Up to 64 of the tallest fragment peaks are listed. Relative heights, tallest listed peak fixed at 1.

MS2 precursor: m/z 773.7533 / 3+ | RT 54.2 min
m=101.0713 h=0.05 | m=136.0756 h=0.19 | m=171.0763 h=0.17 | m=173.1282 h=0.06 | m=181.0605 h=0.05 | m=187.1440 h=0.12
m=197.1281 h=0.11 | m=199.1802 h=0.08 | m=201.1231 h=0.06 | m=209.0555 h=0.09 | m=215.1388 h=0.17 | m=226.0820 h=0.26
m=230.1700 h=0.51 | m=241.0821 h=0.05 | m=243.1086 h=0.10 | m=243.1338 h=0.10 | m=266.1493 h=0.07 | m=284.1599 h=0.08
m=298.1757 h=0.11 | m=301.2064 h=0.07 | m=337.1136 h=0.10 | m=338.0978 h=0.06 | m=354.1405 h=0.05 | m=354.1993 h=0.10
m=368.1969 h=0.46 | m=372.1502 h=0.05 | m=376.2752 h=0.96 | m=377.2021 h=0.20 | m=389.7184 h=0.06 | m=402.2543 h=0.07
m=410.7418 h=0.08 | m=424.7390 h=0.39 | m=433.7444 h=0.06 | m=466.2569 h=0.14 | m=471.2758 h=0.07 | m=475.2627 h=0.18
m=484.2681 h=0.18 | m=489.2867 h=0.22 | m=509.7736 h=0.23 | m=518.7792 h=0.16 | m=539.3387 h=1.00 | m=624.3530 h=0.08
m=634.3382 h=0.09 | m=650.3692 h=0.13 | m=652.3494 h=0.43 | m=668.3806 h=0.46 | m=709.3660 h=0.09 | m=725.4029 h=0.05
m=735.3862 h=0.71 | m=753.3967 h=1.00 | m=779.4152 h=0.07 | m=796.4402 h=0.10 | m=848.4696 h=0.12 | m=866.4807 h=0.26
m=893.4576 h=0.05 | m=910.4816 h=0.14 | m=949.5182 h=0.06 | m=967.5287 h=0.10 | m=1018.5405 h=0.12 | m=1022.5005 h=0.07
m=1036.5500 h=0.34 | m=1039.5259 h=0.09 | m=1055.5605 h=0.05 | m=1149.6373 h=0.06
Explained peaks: 376.28 [y1 +K[+229.1629]] | 539.34 [y2 +Y] | 668.38 [y3 +E] | 796.44 [y4 +Q] | 910.48 [y5 +N] | 1039.53 [y6 +E] | 301.21 [b1 +[+229.1629]-A] | 402.25 [b2 +T] | 489.29 [b3 +S] | 652.35 [b4 +Y] | 753.40 [b5 +T] | 866.48 [b6 +I] | 967.53 [b7 +T] | 650.37 [y3-H2O] | 779.42 [y4-NH3] | 389.72 [y4-H2O++] | 893.46 [y5-NH3] | 1022.50 [y6-NH3] | 471.28 [b3-H2O] | 634.34 [b4-H2O] | 735.39 [b5-H2O] | 848.47 [b6-H2O] | 949.52 [b7-H2O] | 1036.55 [b8-H2O] | 1149.64 [b9-H2O] | 624.35 [a4] | 725.40 [a5] | 173.13 [internal SL-CO] | 187.14 [internal TI-CO] | 197.13 [internal TI-H2O] | 201.12 [internal SL] | 215.14 [internal TI] | 243.11 [internal NQ] | 243.13 [internal IE] | 354.14 [internal ENQ-H2O] | 372.15 [internal ENQ] | 101.07 [imm(Q)] | 136.08 [imm(Y)] | 230.17 [tag ion]
First choice: [+229.1629]-ATSYTITSLIENQEYK[+229.1629]
Estimated confidence: confident, 99%
Molecular formula: C98[13C]8H169N21[15N]2O34
Calculated monoisotopic mass: 2318.2411 Da
Error: -1.3 ppm
Share of listed intensity explained: 70%
Backbone bonds with an ion: 13 of 15
Measured neutral mass: 2318.238 Da

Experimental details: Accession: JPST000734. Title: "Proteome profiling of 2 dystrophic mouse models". organism=Mus musculus. Conditions of this sample: strain: C57BL/6 background; material: tibialis anterior muscle; health: mixed: healthy and Duchenne muscular dystrophy models; multiplexed genotypes: wild type, mdx, mdx52 (3 mice each); fraction: IEF fraction 57. The proteins had been digested by trypsin. Which instrument and fragmentation? Q Exactive and HCD.